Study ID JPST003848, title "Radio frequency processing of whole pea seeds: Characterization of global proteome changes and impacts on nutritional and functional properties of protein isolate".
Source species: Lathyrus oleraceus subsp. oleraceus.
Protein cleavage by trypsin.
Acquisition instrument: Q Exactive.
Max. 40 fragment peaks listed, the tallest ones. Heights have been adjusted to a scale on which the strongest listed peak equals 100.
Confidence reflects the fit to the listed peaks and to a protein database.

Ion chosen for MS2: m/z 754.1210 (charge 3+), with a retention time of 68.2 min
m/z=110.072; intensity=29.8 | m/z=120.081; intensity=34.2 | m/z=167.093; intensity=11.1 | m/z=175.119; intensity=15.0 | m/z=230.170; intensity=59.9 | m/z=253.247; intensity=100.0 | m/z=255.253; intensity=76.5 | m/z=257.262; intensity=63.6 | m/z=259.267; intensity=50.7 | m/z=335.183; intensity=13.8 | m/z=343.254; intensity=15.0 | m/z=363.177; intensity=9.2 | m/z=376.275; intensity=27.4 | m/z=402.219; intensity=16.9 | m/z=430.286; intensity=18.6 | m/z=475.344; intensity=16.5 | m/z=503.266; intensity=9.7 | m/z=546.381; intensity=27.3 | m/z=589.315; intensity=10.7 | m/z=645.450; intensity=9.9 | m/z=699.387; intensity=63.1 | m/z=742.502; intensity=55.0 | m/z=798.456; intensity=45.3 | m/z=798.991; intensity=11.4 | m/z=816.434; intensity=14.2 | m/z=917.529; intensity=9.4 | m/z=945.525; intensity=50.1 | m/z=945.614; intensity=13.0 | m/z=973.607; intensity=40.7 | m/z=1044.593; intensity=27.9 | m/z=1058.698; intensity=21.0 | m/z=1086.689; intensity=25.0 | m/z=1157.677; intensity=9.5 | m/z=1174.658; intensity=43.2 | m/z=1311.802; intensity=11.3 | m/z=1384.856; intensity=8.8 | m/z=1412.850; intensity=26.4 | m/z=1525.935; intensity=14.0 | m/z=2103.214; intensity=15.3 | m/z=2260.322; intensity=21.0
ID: [TMT6plex]-GDTIK[TMT6plex]LPAGTIAYLVNR
Posterior probability: 99%
Mods: a TMT 6/10/11-plex tag on the N-terminus and a TMT 6/10/11-plex tag on K5
Theoretical neutral mass: 2259.3356 Da
Matched intensity: 28%
Cleavages seen: 9 of 16
Measured neutral mass: 2259.341 Da
Interpreted peaks: 175.119 (y1), 1174.658 (y11), 402.219 (b2), 503.266 (b3), 973.607 (b5), 1086.689 (b6), 1311.802 (b9), 1412.850 (b10), 1525.935 (b11), 798.991 (b12++), 945.614 (a5), 1058.698 (a6), 1384.856 (a10), 230.170 (whole tag)